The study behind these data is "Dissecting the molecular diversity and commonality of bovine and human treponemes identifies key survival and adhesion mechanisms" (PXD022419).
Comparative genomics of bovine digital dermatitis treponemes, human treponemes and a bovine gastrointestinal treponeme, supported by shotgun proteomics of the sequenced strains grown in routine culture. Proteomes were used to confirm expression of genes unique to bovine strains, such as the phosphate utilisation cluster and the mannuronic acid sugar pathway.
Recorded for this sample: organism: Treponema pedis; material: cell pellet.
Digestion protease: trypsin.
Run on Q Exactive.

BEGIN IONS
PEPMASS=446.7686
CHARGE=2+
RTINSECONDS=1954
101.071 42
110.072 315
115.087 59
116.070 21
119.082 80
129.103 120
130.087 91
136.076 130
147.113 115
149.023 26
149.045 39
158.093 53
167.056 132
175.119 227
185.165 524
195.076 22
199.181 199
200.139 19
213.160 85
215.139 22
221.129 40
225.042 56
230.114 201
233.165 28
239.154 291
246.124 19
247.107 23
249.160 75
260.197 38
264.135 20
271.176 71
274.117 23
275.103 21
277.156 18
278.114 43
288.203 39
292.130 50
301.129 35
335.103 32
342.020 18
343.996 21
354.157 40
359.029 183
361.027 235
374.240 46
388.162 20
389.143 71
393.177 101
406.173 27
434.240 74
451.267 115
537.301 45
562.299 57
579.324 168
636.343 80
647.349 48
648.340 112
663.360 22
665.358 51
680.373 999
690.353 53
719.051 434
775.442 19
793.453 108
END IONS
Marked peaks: y1 +R at 175.119, y2 +I at 288.203, y3 +Y at 451.267, y4 +Q at 579.324, y5 +T at 680.373, y6 +I at 793.453, b2 +VI at 213.160, y1-NH3 at 158.093, y2-NH3 at 271.176, y3-NH3 at 434.240, y4-NH3 at 562.299, y6-H2O at 775.442, a2 at 185.165, int(IT) at 215.139, int(TQ) at 230.114, int(YI-CO) at 249.160, int(QY-CO) at 264.135, int(YI) at 277.156, int(QY) at 292.130, int(TQY) at 393.177, immonium Q at 101.071, immonium Y at 136.076
Interpretation: VITQYIR
Confidence: firm
Monoisotopic mass: 891.5178 Da
Residues whose order the peaks leave open: none